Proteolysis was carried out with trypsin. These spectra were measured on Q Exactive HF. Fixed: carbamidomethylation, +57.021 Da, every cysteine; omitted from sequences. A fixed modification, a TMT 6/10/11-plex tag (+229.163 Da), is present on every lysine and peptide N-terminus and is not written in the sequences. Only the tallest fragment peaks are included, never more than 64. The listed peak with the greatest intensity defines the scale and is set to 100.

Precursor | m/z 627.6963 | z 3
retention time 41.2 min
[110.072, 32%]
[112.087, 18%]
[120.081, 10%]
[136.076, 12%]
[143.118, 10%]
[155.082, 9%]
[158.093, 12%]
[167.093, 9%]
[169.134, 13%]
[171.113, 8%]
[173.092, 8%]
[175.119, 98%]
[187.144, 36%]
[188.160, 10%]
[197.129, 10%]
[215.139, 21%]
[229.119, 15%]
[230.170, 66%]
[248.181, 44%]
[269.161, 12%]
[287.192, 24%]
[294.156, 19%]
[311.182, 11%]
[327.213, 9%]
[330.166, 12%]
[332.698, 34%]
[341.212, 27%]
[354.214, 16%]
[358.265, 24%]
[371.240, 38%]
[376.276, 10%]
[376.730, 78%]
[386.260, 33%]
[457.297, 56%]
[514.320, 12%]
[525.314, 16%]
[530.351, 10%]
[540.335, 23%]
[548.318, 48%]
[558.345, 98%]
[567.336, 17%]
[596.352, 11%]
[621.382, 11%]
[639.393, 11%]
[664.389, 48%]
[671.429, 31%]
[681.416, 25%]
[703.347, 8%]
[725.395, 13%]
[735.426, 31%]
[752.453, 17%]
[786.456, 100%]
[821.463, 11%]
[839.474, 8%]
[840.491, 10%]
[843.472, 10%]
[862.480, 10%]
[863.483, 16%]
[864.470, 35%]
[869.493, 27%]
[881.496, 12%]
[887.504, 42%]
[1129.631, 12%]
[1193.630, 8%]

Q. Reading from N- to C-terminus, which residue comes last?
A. Arginine, R.

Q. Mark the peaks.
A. 175.119 is y1 +R; 371.240 is y3 +PV; 681.416 is y6 +PGR; 341.212 is y6++; 752.453 is y7 +A; 376.730 is y7++; 881.496 is y8 +E; 548.318 is y10++ +TI; 287.192 is b1 +G; 386.260 is b2 +V; 457.297 is b3 +A; 558.345 is b4 +T; 671.429 is b5 +I; 786.456 is b6 +D; 887.504 is b7 +T; 1129.631 is b9 +IE; 158.093 is y1-NH3; 354.214 is y3-NH3; 567.336 is y5-NH3; 664.389 is y6-NH3; 332.698 is y6-NH3++; 735.426 is y7-NH3; 863.483 is y8-H2O; 864.470 is y8-NH3; 1193.630 is y11-NH3; 540.335 is b4-H2O; 869.493 is b7-H2O; 358.265 is a2; 530.351 is a4; 143.118 is internal VA-CO; 155.082 is internal PG; 169.134 is internal PV-CO; 171.113 is internal VA; 173.092 is internal AT; 187.144 is internal TI-CO; 197.129 is internal PV; 215.139 is internal TI; 229.119 is internal ID; 311.182 is internal PGR; 330.166 is internal TID; 112.087 is imm(R-NH3); 230.170 is tag ion

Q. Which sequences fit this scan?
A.
* GVATIDTIEAPGRPVR | very high, 99%

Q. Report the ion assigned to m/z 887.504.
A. Ion: b7. m/z: 887.504. Corresponds to the first 7 residues (GVATIDT), charge 1+.